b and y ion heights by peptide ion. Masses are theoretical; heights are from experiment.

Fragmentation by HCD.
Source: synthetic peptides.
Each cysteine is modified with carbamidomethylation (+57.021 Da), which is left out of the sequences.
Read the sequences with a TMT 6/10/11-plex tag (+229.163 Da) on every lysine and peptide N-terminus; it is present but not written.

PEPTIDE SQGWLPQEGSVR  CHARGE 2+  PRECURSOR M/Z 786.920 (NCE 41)
175.1190; 749 y(1)
274.1874; 110 y(2)
317.2022; 490 b(1)
361.2194; 50 y(3)
418.2408; 659 y(4)
445.2608; 360 b(2)
502.2823; 809 b(3)
547.2834; 90 y(5)
675.3420; 50 y(6)
688.3616; 999 b(4)
772.3948; 569 y(7)
801.4457; 529 b(5)
885.4789; 140 y(8)
1026.5570; 30 b(7)
1071.5582; 50 y(9)
1128.5796; 130 y(10)
1155.5996; 10 b(8)
1256.6382; 50 y(11)

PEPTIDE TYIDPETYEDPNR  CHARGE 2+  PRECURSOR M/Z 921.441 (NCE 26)
175.1190; 50 y(1)
331.2179; 80 b(1)
386.2146; 999 y(3)
494.2812; 70 b(2)
501.2416; 60 y(4)
607.3653; 90 b(3)
722.3922; 829 b(4)
793.3475; 10 y(6)
894.3952; 40 y(7)
948.4876; 40 b(6)
1049.5353; 20 b(7)
1120.4906; 529 y(9)
1212.5986; 10 b(8)
1235.5175; 40 y(10)
1341.6412; 30 b(9)
1348.6016; 20 y(11)
1456.6681; 310 b(10)
1511.6649; 30 y(12)

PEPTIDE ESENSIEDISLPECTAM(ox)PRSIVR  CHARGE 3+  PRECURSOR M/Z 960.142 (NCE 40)
175.1190; 649 y(1)
274.1874; 70 y(2)
359.2128; 350 b(1)
364.2323; 170 y(6)^2+
387.2714; 70 y(3)
446.2448; 170 b(2)
474.3035; 180 y(4)
575.2874; 340 b(3)
603.8077; 20 y(10)^2+
689.3303; 410 b(4)
716.8554; 20 y(12)^2+
727.4573; 100 y(6)
776.3624; 879 b(5)
889.4465; 380 b(6)
1018.4890; 280 b(7)
1133.5160; 999 b(8)
1246.6001; 140 b(9)
1333.6321; 170 b(10)
1335.6508; 50 y(11)
1352.6541; 290 b(22)^2+
1446.7162; 50 b(11)